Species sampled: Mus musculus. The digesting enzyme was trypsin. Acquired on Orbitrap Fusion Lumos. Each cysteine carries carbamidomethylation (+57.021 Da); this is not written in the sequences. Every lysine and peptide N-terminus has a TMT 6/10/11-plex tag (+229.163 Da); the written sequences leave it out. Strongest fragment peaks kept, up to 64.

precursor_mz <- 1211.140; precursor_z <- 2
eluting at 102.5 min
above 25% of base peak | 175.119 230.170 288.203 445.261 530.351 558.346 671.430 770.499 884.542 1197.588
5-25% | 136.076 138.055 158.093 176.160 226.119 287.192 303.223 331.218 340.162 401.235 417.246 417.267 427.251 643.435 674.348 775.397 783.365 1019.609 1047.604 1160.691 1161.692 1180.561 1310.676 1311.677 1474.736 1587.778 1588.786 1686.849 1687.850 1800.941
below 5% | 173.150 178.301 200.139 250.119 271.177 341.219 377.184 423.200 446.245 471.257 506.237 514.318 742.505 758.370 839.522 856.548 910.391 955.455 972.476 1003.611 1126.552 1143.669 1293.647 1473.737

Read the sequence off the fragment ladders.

Precursor neutral mass is 2420.265 Da (m/z 1211.140, charge state 2+).

The y series goes from the C-terminus, and its starting value is water plus a proton (19.018):
y1 175.119: +156.101 = R
y2 288.203: +113.084 = L/I
y3 417.246: +129.043 = E
y5 674.348: +257.102 = possibly A + W, or C(+57.02) + P, or E + Q
y6 775.397: +101.049 = T
How far from the last y ion to MH+? 1645.88 = an open gap

For the b series, read from the N-terminus and start from a proton (1.007):
b1 331.218: +330.211 = T with the terminal +229.16
b2 445.261: +114.043 = N
b3 558.346: +113.085 = L/I
b4 671.430: +113.084 = L/I
b5 770.499: +99.069 = V
b6 884.542: +114.043 = N
b7 1047.604: +163.062 = Y
b8 1160.691: +113.087 = L/I

Between the cleavages of b 1160.691 and y 775.397, by the precursor mass: 486.19 = an open gap

From these steps alone: TNLLVNYL[gap 486.19]T[gap 257.102]ELR. Read L as L or I.

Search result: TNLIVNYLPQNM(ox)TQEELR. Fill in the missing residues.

PQNM(ox) weighs 486.190, for the gap of 486.19.
QE weighs 257.101, for the gap of 257.102.
Its calculated mass is 2420.257 Da, and the precursor gives 2420.265.

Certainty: 0.99
Identified fragments:
136.076: imm(Y)
158.093: y1-17
175.119: y1
226.119: internal PQ
230.170: cleaved tag
271.177: y2-17
288.203: y2
303.223: a1
331.218: b1
340.162: internal PQN
341.219: internal NLI
377.184: internal VNY
417.246: y3
417.267: a2
427.251: b2-18
445.261: b2
530.351: a3
558.346: b3
643.435: a4
671.430: b4
674.348: y5
742.505: a5
758.370: y6-17
770.499: b5
775.397: y6
856.548: a6
884.542: b6
972.476: y8-64
1019.609: a7
1047.604: b7
1143.669: b8-17
1160.691: b8
1197.588: y10-64
1310.676: y11-64
1311.677: y11-64 iso1
1473.737: y12-64
1587.778: y13-64
1588.786: y13-64 iso1
1686.849: y14-64
1687.850: y14-64 iso1